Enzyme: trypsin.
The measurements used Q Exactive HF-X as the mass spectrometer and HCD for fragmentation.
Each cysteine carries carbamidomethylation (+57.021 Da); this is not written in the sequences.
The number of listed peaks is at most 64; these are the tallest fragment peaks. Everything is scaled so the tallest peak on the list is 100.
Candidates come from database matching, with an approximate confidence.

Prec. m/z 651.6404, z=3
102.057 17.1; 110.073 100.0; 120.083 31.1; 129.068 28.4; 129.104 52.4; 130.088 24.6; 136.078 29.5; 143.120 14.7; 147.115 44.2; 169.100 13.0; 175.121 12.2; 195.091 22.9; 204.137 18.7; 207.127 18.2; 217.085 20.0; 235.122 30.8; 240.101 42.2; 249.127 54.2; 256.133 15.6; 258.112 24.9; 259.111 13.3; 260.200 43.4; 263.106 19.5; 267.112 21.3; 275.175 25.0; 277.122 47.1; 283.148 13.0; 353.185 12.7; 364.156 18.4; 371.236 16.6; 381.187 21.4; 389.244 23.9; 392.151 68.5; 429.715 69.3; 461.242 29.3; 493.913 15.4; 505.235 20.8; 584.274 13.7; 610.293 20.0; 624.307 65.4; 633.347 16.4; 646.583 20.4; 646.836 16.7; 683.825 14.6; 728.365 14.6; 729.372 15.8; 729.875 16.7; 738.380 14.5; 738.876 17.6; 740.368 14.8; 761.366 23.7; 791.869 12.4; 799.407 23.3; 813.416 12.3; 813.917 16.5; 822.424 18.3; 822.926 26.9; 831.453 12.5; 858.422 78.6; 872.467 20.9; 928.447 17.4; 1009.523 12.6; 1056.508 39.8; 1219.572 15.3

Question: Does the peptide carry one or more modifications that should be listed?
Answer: Nope.

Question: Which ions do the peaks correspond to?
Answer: 147.115 y1 +K, 728.365 y6, 799.407 y7 +A, 928.447 y8 +E, 1056.508 y10 +GA, 1219.572 y11 +Y, 610.293 y11^2, 683.825 y12^2 +F, 791.869 y14^2 +SE, 258.112 b2 +EQ, 129.104 y1-H2O, 130.088 y1-NH3, 624.307 y5-NH3, 240.101 b2-H2O, 353.185 b3-H2O, 102.057 a1, 364.156 int. SEF, 110.073 immonium H, 120.083 immonium F, 136.078 immonium Y

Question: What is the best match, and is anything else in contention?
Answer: EQLSEFYGAEASEHEVK [99%]
Another precursor seems to contribute: EFIGHGIGPTIHESPAVPHYGEAGK, charge 4, m/z 650.84; its peaks: 204.137 y2, 275.175 y3, 277.122 b2, 461.242 y5, 761.366 y7, 858.422 y8, 1009.523 b10